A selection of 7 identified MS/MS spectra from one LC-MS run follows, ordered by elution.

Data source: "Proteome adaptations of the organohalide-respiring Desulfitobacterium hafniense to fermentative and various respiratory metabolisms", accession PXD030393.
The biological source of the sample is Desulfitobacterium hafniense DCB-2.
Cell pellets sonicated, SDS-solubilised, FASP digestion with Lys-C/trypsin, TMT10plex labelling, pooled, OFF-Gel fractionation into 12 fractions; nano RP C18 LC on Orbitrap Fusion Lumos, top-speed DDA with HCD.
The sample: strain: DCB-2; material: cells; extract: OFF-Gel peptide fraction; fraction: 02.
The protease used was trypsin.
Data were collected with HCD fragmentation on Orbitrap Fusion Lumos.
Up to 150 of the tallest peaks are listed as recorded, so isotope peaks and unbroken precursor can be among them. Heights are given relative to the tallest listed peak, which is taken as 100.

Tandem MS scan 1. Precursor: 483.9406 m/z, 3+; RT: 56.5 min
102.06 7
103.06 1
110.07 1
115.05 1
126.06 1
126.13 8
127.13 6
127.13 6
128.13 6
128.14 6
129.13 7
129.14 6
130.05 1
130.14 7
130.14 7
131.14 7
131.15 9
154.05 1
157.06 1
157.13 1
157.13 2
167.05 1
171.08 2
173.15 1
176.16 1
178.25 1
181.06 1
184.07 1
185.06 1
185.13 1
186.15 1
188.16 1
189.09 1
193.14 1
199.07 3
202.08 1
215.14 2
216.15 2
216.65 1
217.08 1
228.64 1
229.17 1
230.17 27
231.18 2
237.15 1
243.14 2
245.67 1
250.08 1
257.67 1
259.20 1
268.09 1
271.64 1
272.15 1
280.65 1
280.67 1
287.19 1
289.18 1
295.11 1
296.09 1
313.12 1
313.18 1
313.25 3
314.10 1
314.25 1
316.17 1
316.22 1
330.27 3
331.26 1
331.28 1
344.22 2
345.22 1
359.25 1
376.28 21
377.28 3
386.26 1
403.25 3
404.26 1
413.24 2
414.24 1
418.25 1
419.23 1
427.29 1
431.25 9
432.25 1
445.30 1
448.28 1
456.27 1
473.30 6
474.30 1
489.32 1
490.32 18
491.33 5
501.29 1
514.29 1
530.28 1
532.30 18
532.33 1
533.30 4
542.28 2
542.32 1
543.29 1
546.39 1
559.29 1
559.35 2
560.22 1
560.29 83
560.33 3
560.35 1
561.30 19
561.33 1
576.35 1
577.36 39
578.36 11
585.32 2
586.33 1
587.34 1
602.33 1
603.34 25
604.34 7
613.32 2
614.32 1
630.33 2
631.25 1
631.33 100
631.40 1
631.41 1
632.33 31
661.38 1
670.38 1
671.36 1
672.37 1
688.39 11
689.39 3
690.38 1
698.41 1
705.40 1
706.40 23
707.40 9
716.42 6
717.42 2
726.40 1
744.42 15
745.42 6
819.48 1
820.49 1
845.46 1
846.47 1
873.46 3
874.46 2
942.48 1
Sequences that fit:
#1 [+229.1629]-GGSEAIESNK[+229.1629] (0.99)
Modified residues: a TMT 6/10/11-plex tag on the N-terminus and a TMT 6/10/11-plex tag on K10; Theoretical neutral mass: 1448.7877 Da; Bond coverage: 9 of 9
Fragment matches:
102.06 E immonium
103.06 E immonium M+1
126.13 reporter
127.13 reporter
127.13 reporter
128.13 reporter
128.14 reporter
129.13 reporter
129.14 reporter
130.14 reporter
130.14 reporter
131.14 reporter
131.15 reporter
157.13 internal-AI-CO
184.07 internal-SN-H2O
185.13 internal-AI
189.09 internal-SE-CO
199.07 internal-SE-H2O
202.08 internal-SN
215.14 internal-IE-CO
217.08 internal-SE
230.17 intact tag
231.18 intact tag M+1
237.15 y2-NH3++
243.14 internal-IE
245.67 y2++
259.20 a1+
280.67 y3-NH3++
287.19 b1+
289.18 y3++
316.22 a2+
344.22 b2+
345.22 b2+ M+1
359.25 y1-NH3+
376.28 y1+
377.28 y1+ M+1
403.25 a3+
404.26 a3+ M+1
413.24 b3-H2O+
414.24 b3-H2O+ M+1
431.25 b3+
432.25 b3+ M+1
473.30 y2-NH3+
474.30 y2-NH3+ M+1
490.32 y2+
491.33 y2+ M+1
532.30 a4+
533.30 a4+ M+1
542.28 b4-H2O+
543.29 b4-H2O+ M+1
559.35 y3-H2O+
560.29 b4+
560.33 y3-NH3+
561.30 b4+ M+1
561.33 y3-NH3+ M+1
577.36 y3+
578.36 y3+ M+1
603.34 a5+
604.34 a5+ M+1
613.32 b5-H2O+
614.32 b5-H2O+ M+1
631.33 b5+
632.33 b5+ M+1
688.39 y4-H2O+
689.39 y4-H2O+ M+1
706.40 y4+
707.40 y4+ M+1
716.42 a6+
717.42 a6+ M+1
726.40 b6-H2O+
744.42 b6+
745.42 b6+ M+1
819.48 y5+
820.49 y5+ M+1
845.46 a7+
846.47 a7+ M+1
873.46 b7+
874.46 b7+ M+1
942.48 b8-H2O+

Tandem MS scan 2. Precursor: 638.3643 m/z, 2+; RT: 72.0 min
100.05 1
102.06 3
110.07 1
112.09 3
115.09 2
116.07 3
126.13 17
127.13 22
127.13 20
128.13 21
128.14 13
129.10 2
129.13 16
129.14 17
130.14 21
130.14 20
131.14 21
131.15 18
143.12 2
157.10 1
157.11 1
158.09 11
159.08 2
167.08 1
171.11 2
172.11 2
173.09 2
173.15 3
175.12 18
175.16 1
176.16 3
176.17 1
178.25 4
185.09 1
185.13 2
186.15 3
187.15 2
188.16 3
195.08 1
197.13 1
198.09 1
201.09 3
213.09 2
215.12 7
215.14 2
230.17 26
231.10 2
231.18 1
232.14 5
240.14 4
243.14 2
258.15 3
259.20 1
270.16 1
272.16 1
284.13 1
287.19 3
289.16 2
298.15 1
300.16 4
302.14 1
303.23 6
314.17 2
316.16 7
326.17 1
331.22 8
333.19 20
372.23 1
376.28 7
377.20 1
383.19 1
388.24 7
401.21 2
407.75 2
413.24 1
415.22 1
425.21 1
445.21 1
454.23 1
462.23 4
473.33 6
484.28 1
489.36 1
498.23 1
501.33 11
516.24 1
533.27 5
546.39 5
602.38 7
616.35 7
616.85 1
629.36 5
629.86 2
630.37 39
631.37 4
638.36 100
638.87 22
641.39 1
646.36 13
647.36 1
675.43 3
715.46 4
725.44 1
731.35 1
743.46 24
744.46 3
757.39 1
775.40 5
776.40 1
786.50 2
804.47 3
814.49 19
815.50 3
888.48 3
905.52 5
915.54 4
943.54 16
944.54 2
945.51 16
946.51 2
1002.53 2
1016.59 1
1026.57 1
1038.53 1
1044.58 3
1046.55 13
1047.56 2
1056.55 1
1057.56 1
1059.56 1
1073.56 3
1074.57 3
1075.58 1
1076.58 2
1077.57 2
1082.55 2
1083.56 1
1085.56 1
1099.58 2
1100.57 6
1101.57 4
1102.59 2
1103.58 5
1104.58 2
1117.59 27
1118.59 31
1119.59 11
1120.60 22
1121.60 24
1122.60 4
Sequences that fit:
#1 [+229.1629]-TGLELAETGR (0.99)
Modified residues: a TMT 6/10/11-plex tag on the N-terminus; Theoretical neutral mass: 1274.7033 Da; Bond coverage: 9 of 9
Fragment matches:
102.06 E immonium
112.09 R-NH3 immonium
126.13 reporter
127.13 reporter
127.13 reporter
128.13 reporter
128.14 reporter
129.13 reporter
129.14 reporter
130.14 reporter
130.14 reporter
131.14 reporter
131.15 reporter
143.12 internal-GL-CO
157.11 y1-H2O+
158.09 y1-NH3+
159.08 internal-TG
171.11 internal-GL
173.09 internal-AE-CO
175.12 y1+
185.13 internal-LA
201.09 internal-AE
213.09 internal-ET-H2O
215.12 y2-NH3+
215.14 internal-LE-CO
230.17 intact tag
231.10 internal-ET
231.18 intact tag M+1
232.14 y2+
243.14 internal-LE
284.13 internal-AET-H2O
300.16 internal-GLE
302.14 internal-AET
303.23 a1+
314.17 internal-ELA
316.16 y3-NH3+
331.22 b1+
333.19 y3+
388.24 b2+
413.24 internal-GLEL
415.22 internal-LAET
445.21 y4-NH3+
462.23 y4+
473.33 a3+
501.33 b3+
516.24 y5-NH3+
533.27 y5+
602.38 a4+
629.36 precursor-H2O++
629.86 precursor-H2O++ M+1
630.37 b4+
631.37 b4+ M+1
638.36 precursor++
638.87 precursor++ M+1
646.36 y6+
647.36 y6+ M+1
715.46 a5+
725.44 b5-H2O+
743.46 b5+
744.46 b5+ M+1
757.39 y7-H2O+
775.40 y7+
776.40 y7+ M+1
786.50 a6+
814.49 b6+
815.50 b6+ M+1
888.48 y8+
915.54 a7+
943.54 b7+
944.54 b7+ M+1
945.51 y9+
946.51 y9+ M+1
1016.59 a8+
1026.57 b8-H2O+
1044.58 b8+

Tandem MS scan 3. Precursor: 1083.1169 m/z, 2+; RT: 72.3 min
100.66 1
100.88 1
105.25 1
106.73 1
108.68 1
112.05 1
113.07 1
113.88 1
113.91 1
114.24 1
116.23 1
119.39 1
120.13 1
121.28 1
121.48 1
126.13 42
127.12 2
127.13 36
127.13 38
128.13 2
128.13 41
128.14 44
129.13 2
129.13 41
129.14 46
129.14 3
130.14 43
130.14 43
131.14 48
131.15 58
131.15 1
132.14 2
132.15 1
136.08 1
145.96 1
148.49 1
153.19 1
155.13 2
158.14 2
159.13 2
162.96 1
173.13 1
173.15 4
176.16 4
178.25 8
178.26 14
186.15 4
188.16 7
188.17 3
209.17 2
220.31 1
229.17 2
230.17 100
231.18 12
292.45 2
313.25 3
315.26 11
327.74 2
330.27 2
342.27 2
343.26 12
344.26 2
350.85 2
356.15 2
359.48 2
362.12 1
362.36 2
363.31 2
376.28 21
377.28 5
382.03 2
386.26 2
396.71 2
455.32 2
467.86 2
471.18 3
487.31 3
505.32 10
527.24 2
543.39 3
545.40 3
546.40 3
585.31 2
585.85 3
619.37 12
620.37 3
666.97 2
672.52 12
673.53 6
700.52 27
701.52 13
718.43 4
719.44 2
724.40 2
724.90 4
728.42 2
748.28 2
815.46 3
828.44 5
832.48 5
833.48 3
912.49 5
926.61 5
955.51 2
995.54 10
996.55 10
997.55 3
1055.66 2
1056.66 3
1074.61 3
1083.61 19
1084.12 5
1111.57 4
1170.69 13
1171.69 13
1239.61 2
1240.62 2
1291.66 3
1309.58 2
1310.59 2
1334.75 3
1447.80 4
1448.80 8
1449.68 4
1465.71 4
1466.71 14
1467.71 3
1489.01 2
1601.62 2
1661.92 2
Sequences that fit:
#1 [+229.1629]-LK[+229.1629]PEEDYNVNEK[+229.1629] (0.99)
Modified residues: a TMT 6/10/11-plex tag on the N-terminus, a TMT 6/10/11-plex tag on K2 and a TMT 6/10/11-plex tag on K12; Theoretical neutral mass: 2164.1984 Da; Bond coverage: 10 of 11
Fragment matches:
126.13 reporter
127.12 reporter
127.13 reporter
127.13 reporter
128.13 reporter
128.13 reporter
128.14 reporter
129.13 reporter
129.13 reporter
129.14 reporter
129.14 reporter
130.14 reporter
130.14 reporter
131.14 reporter
131.15 reporter
131.15 reporter
132.14 reporter M+1
132.15 reporter M+1
136.08 Y immonium
230.17 intact tag
231.18 intact tag M+1
315.26 a1+
343.26 b1+
344.26 b1+ M+1
356.15 internal-PEE
376.28 y1+
377.28 y1+ M+1
471.18 internal-PEED
487.31 y2-H2O+
505.32 y2+
585.85 b6++
619.37 y3+
620.37 y3+ M+1
672.52 a2+
673.53 a2+ M+1
700.52 b2+
701.52 b2+ M+1
718.43 y4+
719.44 y4+ M+1
724.40 b8++
748.28 internal-PEEDYN
815.46 y5-NH3+
832.48 y5+
833.48 y5+ M+1
926.61 b4+
995.54 y6+
996.55 y6+ M+1
997.55 y6+ M+2
1055.66 b5+
1074.61 precursor-NH3++
1170.69 b6+
1171.69 b6+ M+1
1239.61 y8+
1240.62 y8+ M+1
1447.80 b8+
1465.71 y10+

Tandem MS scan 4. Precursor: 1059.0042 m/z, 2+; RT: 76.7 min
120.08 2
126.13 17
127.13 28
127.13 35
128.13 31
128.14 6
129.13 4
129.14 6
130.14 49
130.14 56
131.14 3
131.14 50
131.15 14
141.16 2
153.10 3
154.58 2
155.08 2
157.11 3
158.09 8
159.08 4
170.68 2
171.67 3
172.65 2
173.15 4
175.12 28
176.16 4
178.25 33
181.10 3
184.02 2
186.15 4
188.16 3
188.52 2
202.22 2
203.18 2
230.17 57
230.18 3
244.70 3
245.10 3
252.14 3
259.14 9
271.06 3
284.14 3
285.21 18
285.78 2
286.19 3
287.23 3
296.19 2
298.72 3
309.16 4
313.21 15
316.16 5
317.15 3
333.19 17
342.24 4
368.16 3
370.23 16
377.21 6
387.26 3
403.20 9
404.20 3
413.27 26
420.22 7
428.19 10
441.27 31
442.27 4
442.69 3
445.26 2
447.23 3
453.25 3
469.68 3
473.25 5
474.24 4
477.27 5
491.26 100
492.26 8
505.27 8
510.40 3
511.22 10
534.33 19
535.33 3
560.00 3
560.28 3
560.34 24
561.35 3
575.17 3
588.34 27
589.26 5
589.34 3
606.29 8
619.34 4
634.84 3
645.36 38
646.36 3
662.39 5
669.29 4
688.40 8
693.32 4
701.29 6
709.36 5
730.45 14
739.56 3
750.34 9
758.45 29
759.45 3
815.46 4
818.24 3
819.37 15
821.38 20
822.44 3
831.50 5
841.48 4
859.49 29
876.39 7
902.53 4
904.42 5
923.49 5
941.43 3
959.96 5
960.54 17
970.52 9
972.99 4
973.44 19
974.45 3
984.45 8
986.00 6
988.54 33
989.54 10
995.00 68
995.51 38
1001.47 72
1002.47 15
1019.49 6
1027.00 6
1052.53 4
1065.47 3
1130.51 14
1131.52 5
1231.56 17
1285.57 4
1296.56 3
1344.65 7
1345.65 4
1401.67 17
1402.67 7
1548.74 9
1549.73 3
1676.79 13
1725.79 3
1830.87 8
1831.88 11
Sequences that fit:
#1 [+229.1629]-M[+15.9949]GAFGLTEPM[+15.9949]AGSDASGTR (0.99)
Modified residues: a TMT 6/10/11-plex tag on the N-terminus, oxidation on M1 and oxidation on M10; Theoretical neutral mass: 2115.9768 Da; Bond coverage: 14 of 18
Fragment matches:
120.08 F immonium
126.13 reporter
127.13 reporter
127.13 reporter
128.13 reporter
128.14 reporter
129.13 reporter
129.14 reporter
130.14 reporter
130.14 reporter
131.14 reporter
131.14 reporter
131.15 reporter
157.11 y1-H2O+
158.09 y1-NH3+
175.12 y1+
230.17 intact tag
259.14 y2-NH3+
316.16 y3-NH3+
317.15 internal-ASGT
333.19 y3+
370.23 b2-CH4SO+
377.21 b1+
403.20 y4-NH3+
404.20 y4-NH3+ M+1
420.22 y4+
441.27 b3-CH4SO+
442.27 b3-CH4SO+ M+1
473.25 y5-H2O+
474.24 y5-NH3+
477.27 a3+
491.26 y5+
492.26 y5+ M+1
505.27 b3+
588.34 b4-CH4SO+
589.26 y6-NH3+
589.34 b4-CH4SO+ M+1
606.29 y6+
645.36 b5-CH4SO+
646.36 b5-CH4SO+ M+1
693.32 y7+
709.36 b5+
750.34 y8+
758.45 b6-CH4SO+
759.45 b6-CH4SO+ M+1
821.38 y9+
822.44 b6+
859.49 b7-CH4SO+
904.42 y10-CH4SO+
923.49 b7+
988.54 b8-CH4SO+
989.54 b8-CH4SO+ M+1
1001.47 y11-CH4SO+
1002.47 y11-CH4SO+ M+1
1027.00 precursor-CH4SO++
1052.53 b8+
1065.47 y11+
1130.51 y12-CH4SO+
1131.52 y12-CH4SO+ M+1
1231.56 y13-CH4SO+
1344.65 y14-CH4SO+
1345.65 y14-CH4SO+ M+1
1401.67 y15-CH4SO+
1402.67 y15-CH4SO+ M+1
1548.74 y16-CH4SO+
1549.73 y16-CH4SO+ M+1
1676.79 y18-CH4SO+

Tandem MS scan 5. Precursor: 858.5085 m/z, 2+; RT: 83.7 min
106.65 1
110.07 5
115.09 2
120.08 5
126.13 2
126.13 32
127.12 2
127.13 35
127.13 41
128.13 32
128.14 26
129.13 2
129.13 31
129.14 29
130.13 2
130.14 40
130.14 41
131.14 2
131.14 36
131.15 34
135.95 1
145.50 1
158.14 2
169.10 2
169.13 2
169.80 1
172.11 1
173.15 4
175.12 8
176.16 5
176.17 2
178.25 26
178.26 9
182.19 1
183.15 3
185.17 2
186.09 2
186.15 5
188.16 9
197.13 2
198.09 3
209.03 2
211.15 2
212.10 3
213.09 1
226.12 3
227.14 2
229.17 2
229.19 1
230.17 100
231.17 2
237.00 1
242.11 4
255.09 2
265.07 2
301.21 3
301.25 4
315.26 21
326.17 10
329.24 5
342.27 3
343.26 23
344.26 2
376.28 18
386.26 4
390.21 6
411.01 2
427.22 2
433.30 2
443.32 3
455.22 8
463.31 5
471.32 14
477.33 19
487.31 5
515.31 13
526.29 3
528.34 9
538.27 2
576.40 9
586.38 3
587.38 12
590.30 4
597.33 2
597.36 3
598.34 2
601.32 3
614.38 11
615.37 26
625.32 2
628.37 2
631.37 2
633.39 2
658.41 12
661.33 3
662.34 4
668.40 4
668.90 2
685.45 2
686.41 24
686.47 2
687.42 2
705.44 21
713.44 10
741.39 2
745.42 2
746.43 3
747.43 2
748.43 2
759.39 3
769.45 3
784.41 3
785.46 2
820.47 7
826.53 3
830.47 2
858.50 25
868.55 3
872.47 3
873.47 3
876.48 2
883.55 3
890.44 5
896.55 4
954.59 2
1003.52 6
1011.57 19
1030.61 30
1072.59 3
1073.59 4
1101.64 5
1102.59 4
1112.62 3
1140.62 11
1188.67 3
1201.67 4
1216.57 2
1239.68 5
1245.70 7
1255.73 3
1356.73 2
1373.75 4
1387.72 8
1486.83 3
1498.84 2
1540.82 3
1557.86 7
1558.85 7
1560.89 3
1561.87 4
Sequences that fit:
#1 [+229.1629]-IQGSAPLDEVTK[+229.1629] (0.99)
Modified residues: a TMT 6/10/11-plex tag on the N-terminus and a TMT 6/10/11-plex tag on K12; Theoretical neutral mass: 1714.9871 Da; Bond coverage: 10 of 11
Fragment matches:
126.13 reporter
126.13 reporter
127.12 reporter
127.13 reporter
127.13 reporter
128.13 reporter
128.14 reporter
129.13 reporter
129.13 reporter
129.14 reporter
130.13 reporter
130.14 reporter
130.14 reporter
131.14 reporter
131.14 reporter
131.15 reporter
230.17 intact tag
231.17 intact tag M+1
315.26 a1+
326.17 internal-PLD
343.26 b1+
344.26 b1+ M+1
376.28 y1+
443.32 a2+
455.22 internal-PLDE
471.32 b2+
477.33 y2+
528.34 b3+
576.40 y3+
587.38 a4+
597.36 b4-H2O+
598.34 b4-NH3+
615.37 b4+
658.41 a5+
668.40 b5-H2O+
686.41 b5+
687.42 y4-H2O+
705.44 y4+
820.47 y5+
858.50 precursor++
868.55 a7+
896.55 b7+
1011.57 b8+
1030.61 y7+
1101.64 y8+
1112.62 a9+
1140.62 b9+
1188.67 y9+
1239.68 b10+
1245.70 y10+
1356.73 y11-NH3+
1373.75 y11+
Probable second peptide in the scan: [+229.1629]-VGEVVIGATAAEGGTR, 2+, precursor 858.49. Ions: y1+ 175.12, b2+ 386.26, y4+ 390.21, b3+ 515.31, b4+ 614.38, y7+ 661.33, b5+ 713.44, b6+ 826.53, b7+ 883.55, y10+ 890.44, b8+ 954.59, y11+ 1003.52, y12+ 1102.59, y13+ 1201.67, y15+ 1387.72

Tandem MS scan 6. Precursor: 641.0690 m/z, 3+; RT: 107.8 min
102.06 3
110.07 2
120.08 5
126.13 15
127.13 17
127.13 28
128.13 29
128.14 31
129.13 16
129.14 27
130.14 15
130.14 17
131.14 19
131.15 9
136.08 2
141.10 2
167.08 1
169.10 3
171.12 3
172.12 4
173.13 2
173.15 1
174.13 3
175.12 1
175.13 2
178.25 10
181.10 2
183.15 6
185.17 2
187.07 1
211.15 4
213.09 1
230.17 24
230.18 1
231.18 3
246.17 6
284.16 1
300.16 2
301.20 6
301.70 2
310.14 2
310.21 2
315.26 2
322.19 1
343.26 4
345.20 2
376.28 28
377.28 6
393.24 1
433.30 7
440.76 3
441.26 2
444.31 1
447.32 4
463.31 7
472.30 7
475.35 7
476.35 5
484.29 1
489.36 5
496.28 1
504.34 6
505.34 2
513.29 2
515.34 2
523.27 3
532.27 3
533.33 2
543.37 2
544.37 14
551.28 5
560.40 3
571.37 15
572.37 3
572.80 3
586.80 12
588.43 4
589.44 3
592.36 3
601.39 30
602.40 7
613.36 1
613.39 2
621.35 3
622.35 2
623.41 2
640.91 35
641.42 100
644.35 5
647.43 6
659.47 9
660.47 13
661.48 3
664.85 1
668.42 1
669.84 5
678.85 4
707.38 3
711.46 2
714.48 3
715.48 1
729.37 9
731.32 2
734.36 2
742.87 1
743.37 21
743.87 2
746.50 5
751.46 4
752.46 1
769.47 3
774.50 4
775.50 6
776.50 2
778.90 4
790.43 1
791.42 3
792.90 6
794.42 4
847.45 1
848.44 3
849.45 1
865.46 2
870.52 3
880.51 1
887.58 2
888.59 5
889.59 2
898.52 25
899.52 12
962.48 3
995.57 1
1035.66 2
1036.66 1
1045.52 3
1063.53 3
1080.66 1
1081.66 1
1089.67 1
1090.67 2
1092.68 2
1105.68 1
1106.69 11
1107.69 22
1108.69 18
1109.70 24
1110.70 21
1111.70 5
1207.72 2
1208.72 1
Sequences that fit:
#1 [+229.1629]-LEVPTEPLVIPAGK[+229.1629] (0.99)
Modified residues: a TMT 6/10/11-plex tag on the N-terminus and a TMT 6/10/11-plex tag on K14; Theoretical neutral mass: 1920.1701 Da; Bond coverage: 12 of 13
Fragment matches:
102.06 E immonium
126.13 reporter
127.13 reporter
127.13 reporter
128.13 reporter
128.14 reporter
129.13 reporter
129.14 reporter
130.14 reporter
130.14 reporter
131.14 reporter
131.15 reporter
230.17 intact tag
231.18 intact tag M+1
301.20 y4++
301.70 y4++ M+1
310.21 internal-PLV
315.26 a1+
343.26 b1+
376.28 y1+
377.28 y1+ M+1
433.30 y2+
444.31 a2+
472.30 b2+
504.34 y3+
505.34 y3+ M+1
543.37 a3+
571.37 b3+
572.37 b3+ M+1
601.39 y4+
602.40 y4+ M+1
668.42 b4+
714.48 y5+
715.48 y5+ M+1
751.46 b5-H2O+
752.46 b5-H2O+ M+1
769.47 b5+
870.52 a6+
880.51 b6-H2O+
898.52 b6+
899.52 b6+ M+1
995.57 b7+
1207.72 b9+
1208.72 b9+ M+1
Probable second peptide in the scan: [+229.1629]-EVGEFGNTIVSALK[+229.1629], 3+, precursor 641.38. Ions: y2+ 489.36, y3+ 560.40, b4+ 644.35, y4+ 647.43, y5+ 746.50, b5+ 791.42, b6+ 848.44, b7+ 962.48, b8+ 1063.53

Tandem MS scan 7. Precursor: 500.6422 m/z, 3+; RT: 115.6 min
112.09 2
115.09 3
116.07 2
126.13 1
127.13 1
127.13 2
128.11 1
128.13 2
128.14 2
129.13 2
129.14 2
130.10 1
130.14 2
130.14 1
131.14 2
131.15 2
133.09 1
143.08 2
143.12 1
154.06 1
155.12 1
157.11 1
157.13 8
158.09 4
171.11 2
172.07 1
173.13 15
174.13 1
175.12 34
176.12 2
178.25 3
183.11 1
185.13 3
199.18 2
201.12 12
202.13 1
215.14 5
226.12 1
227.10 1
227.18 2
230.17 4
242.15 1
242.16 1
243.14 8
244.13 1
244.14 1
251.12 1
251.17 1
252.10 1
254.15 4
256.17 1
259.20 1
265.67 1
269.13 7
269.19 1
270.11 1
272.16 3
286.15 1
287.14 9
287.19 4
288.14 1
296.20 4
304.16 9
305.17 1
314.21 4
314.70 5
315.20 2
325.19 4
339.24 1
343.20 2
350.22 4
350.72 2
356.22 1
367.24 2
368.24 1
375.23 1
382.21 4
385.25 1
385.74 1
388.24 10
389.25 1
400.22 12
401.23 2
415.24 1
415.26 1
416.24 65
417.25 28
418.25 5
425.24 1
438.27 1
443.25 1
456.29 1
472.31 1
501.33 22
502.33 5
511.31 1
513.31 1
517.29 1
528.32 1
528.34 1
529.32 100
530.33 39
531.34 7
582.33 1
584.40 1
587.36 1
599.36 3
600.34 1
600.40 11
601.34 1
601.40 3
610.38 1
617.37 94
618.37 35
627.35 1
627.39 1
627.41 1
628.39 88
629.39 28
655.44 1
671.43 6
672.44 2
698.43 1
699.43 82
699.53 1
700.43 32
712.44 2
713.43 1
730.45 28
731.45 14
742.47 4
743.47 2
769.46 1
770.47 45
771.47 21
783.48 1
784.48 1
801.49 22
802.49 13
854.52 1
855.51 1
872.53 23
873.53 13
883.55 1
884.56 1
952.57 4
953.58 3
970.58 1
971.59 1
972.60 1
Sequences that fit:
#1 [+229.1629]-GEIVAAISILER (0.99)
Modified residues: a TMT 6/10/11-plex tag on the N-terminus; Theoretical neutral mass: 1498.8922 Da; Bond coverage: 11 of 11
Fragment matches:
112.09 R-NH3 immonium
115.09 internal-AA-CO
126.13 reporter
127.13 reporter
127.13 reporter
128.13 reporter
128.14 reporter
129.13 reporter
129.14 reporter
130.14 reporter
130.14 reporter
131.14 reporter
131.15 reporter
143.08 internal-AA
143.12 internal-VA-CO
157.11 y1-H2O+
157.13 internal-AI-CO
158.09 y1-NH3+
171.11 internal-VA
173.13 internal-IS-CO
174.13 internal-IS-CO M+1
175.12 y1+
176.12 y1+ M+1
183.11 internal-IS-H2O
185.13 internal-AI
199.18 internal-IL-CO
201.12 internal-IS
202.13 internal-IS M+1
215.14 internal-EI-CO
227.18 internal-IL
230.17 intact tag
242.15 internal-VAA
243.14 internal-EI
244.14 internal-EI M+1
254.15 internal-AIS-H2O
256.17 internal-AAI
259.20 a1+
265.67 y4++
272.16 internal-AIS
286.15 y2-H2O+
287.14 y2-NH3+
287.19 b1+
288.14 y2-NH3+ M+1
296.20 internal-ISI-H2O
304.16 y2+
305.17 y2+ M+1
314.21 internal-ISI
343.20 internal-AAIS
356.22 internal-ILE
385.25 internal-AISI
388.24 a2+
389.25 a2+ M+1
400.22 y3-NH3+
401.23 y3-NH3+ M+1
416.24 b2+
417.25 y3+
418.25 y3+ M+1
443.25 internal-SILE
511.31 b3-H2O+
513.31 y4-NH3+
529.32 b3+
530.33 b3+ M+1
531.34 b3+ M+2
599.36 y5-H2O+
600.34 y5-NH3+
600.40 a4+
601.34 y5-NH3+ M+1
601.40 a4+ M+1
610.38 b4-H2O+
617.37 y5+
618.37 y5+ M+1
628.39 b4+
629.39 b4+ M+1
671.43 a5+
672.44 a5+ M+1
699.43 b5+
700.43 b5+ M+1
712.44 y6-H2O+
713.43 y6-NH3+
730.45 y6+
731.45 y6+ M+1
742.47 a6+
743.47 a6+ M+1
770.47 b6+
771.47 b6+ M+1
783.48 y7-H2O+
784.48 y7-H2O+ M+1
801.49 y7+
802.49 y7+ M+1
854.52 y8-H2O+
855.51 y8-H2O+ M+1
872.53 y8+
873.53 y8+ M+1
883.55 b7+
884.56 b7+ M+1
952.57 b8-H2O+
953.58 b8-H2O+ M+1
970.58 b8+
971.59 y9+
972.60 y9+ M+1